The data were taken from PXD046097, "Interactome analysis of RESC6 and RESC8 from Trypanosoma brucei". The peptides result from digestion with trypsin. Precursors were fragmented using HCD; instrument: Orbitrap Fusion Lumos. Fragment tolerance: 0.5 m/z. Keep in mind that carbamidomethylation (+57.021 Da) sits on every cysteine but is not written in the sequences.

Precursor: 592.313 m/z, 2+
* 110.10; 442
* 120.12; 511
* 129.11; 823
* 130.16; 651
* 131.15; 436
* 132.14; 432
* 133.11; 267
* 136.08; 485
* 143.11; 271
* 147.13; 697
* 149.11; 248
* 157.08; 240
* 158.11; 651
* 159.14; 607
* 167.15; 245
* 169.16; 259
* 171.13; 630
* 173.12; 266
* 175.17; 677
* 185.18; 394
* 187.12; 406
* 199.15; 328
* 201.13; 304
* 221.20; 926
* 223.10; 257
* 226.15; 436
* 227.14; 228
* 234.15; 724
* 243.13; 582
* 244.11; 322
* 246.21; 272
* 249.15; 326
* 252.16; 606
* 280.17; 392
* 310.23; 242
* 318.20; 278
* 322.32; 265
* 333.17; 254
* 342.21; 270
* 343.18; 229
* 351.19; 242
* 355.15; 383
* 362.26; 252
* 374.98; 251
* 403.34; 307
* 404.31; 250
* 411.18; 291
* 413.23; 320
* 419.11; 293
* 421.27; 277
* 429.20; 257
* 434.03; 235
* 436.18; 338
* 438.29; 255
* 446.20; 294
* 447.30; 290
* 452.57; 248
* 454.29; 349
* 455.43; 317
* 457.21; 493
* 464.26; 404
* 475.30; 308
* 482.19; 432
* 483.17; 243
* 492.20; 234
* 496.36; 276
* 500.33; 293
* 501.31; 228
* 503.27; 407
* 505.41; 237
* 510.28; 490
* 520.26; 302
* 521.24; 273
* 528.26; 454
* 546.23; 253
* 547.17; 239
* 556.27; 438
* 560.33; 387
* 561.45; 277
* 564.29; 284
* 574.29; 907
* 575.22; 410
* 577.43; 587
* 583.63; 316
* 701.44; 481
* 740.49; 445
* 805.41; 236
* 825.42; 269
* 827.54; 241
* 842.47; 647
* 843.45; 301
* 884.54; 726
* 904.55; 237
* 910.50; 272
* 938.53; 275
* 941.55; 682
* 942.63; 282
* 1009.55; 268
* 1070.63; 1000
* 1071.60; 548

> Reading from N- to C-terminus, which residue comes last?
R = arginine.

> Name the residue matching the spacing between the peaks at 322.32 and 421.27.
Spacing 98.95 -> valine (V), residue mass 99.07.

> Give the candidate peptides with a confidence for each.
- IGEGSYGVVFR: confident, 99%

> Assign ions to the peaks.
175.17 = y1; 322.32 = y2; 421.27 = y3; 520.26 = y4; 577.43 = y5; 740.49 = y6; 827.54 = y7; 884.54 = y8; 1070.63 = y10; 171.13 = b2; 1009.55 = b10; 157.08 = y1-H2O; 403.34 = y3-H2O; 143.11 = a2; 583.63 = p-H2O++; 120.12 = immonium F; 136.08 = immonium Y; 1071.60 = y10 isotope

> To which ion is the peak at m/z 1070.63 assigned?
The ion y10 accounts for m/z 1070.63: the last 10 residues (GEGSYGVVFR), charge 1+.

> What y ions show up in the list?
y1, y2, y3, y4, y5, y6, y7, y8 and y10.

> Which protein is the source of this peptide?
Cell division control protein 2 homolog 1 (CRK1, P38973), residues 11 to 21.

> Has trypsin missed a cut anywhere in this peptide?
None were missed.